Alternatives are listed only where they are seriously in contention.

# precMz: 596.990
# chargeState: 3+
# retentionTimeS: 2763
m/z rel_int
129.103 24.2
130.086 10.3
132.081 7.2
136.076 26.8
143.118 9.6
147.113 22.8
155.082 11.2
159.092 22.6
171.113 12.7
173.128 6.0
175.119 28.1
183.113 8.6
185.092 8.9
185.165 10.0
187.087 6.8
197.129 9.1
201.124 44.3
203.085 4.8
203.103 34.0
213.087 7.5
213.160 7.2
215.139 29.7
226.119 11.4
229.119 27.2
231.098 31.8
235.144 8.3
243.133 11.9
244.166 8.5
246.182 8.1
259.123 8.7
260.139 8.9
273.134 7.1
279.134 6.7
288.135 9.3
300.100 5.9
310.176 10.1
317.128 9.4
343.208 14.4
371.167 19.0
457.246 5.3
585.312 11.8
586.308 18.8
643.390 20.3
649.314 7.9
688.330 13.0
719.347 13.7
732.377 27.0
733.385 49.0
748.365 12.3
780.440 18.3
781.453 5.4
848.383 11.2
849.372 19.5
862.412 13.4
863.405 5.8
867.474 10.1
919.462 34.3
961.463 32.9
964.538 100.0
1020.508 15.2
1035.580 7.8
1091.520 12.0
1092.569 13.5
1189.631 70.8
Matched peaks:
175.12  y1
643.39  y6
780.44  y7
867.47  y8
964.54  y9
1035.58  y10
1189.63  y12
317.13  b3
300.10  b3-NH3
226.12  int PGA
Candidate peptides:
1. ANMALVPGAPSHGQLVAR [0.90]
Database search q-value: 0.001; Observed mass: 1787.948 Da

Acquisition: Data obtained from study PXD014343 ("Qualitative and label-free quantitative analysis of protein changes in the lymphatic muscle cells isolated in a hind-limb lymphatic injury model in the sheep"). The origin of the sample is Ovis aries. Sample conditions: material: primary lymphatic muscle cells (cultured); medium: DMEM high glucose with 10% fetal bovine serum; pooling: cells pooled from three sheep by leg of origin. Digest: trypsin. The instrument used was Q Exactive.